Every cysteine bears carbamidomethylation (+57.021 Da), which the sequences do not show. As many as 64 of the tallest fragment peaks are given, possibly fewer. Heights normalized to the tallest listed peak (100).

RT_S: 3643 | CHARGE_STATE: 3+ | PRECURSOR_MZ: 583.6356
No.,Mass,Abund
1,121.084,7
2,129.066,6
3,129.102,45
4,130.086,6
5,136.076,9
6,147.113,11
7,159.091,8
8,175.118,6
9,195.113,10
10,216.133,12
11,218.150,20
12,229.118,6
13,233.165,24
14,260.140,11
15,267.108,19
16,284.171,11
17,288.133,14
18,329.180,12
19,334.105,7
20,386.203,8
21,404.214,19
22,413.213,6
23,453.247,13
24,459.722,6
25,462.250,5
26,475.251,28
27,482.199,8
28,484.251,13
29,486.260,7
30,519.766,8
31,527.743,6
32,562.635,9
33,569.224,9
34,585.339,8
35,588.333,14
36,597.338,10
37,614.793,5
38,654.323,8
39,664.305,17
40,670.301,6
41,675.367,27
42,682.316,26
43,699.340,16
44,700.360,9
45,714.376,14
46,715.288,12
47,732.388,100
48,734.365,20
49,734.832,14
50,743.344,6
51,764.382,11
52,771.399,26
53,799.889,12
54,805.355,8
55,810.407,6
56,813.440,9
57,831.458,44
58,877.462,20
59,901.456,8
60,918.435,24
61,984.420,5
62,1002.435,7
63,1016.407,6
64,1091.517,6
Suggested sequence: SKQQIDAM[Oxidation]VGSLAGEAK [99%]
Elemental formula: C72H125N21O27S | Precursor mass error: +4.3 ppm | Intensity explained: 51% | Cleavages seen: 12 of 16 | Organism: Homo sapiens | Measured neutral mass: 1747.885 Da | Order not fixed by the main ion series: S1-K2, Q3-I5, G14-E15
Fragment ions: y8 732.388, y1-H2O 129.102, y9 831.458, y5 475.251, y7 675.367, b7 771.399, b8 918.435, y2 218.150, y4 404.214, y8-H2O 714.376, y6 588.333, y3-H2O 329.180, b2 216.133, y1 147.113, y9-H2O 813.440, b6 700.360, b5 585.339, b7²⁺ 386.203, int. DAM[Oxidation] 334.105, b8²⁺ 459.722, int. AG 129.066, y1-NH3 130.086, int. ID 229.118

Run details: The sample material stems from Homo sapiens. Experimental condition: strain: HEK293T; material: cells. Digestion of the proteins employed trypsin. Fragmentation mode: HCD.